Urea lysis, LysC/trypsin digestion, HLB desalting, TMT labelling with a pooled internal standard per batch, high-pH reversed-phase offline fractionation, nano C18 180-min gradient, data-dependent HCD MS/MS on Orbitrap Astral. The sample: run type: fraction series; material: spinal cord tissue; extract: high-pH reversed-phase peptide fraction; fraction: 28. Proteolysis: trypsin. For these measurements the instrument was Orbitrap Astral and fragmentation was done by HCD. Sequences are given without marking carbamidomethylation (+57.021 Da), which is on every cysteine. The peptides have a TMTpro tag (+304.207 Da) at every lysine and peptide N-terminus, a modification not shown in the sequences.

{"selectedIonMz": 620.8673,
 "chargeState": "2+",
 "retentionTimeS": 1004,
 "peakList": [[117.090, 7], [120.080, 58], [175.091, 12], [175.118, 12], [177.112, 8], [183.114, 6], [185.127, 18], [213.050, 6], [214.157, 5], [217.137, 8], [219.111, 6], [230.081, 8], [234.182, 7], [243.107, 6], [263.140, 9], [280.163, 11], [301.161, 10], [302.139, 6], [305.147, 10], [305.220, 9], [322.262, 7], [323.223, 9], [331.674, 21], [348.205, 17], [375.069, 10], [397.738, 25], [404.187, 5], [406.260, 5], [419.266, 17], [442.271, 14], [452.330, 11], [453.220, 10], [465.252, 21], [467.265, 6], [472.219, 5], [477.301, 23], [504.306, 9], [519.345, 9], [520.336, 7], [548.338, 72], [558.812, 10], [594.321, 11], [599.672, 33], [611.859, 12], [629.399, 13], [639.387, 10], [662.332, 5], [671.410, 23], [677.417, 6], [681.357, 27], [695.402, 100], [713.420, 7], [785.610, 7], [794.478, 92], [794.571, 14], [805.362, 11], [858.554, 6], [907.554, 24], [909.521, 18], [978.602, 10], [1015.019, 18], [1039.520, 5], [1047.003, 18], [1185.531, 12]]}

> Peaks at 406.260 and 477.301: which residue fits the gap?
Taking the difference yields 71.041, in agreement with alanine (A), residue mass 71.037.

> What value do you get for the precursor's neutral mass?
Neutral mass = 2 × (m/z − 1.00728) = 1239.720 Da.

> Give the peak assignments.
263.140 (y2 +ML) | 406.260 (b1 +T) | 477.301 (b2 +A) | 548.338 (b3 +A) | 695.402 (b4 +F) | 794.478 (b5 +V) | 907.554 (b6 +L) | 978.602 (b7 +A) | 520.336 (a3) | 611.859 (p-H2O(2+)) | 185.127 (internal-LA) | 219.111 (internal-AF) | 120.080 (imm. F)

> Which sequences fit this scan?
TAAFVLAML
Confidence in the match: 99%